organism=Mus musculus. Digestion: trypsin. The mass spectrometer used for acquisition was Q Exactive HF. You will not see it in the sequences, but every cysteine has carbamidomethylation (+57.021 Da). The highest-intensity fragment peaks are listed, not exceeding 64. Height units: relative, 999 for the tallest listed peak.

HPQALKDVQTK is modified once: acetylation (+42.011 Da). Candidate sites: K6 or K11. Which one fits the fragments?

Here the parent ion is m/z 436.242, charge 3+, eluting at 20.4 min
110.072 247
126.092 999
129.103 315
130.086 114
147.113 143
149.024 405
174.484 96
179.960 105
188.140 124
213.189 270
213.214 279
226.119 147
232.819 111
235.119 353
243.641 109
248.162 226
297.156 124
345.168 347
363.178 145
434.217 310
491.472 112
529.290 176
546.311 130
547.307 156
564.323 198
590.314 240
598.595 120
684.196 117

Agreement with y1+ at 147.113, y2+ at 248.162 and y5+ at 590.314 is found for K6 but not for K11. Answer: K6 (HPQALK[+42.0106]DVQTK).

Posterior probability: 99%
Labelled peaks: 147.113 y1+; 248.162 y2+; 590.314 y5+; 235.119 b2+; 363.178 b3+; 434.217 b4+; 547.307 b5+; 129.103 y1-H2O+; 130.086 y1-NH3+; 345.168 b3-H2O+; 529.290 b5-H2O+; 297.156 int. PQA; 110.072 imm H; 126.092 imm K(ac)-NH3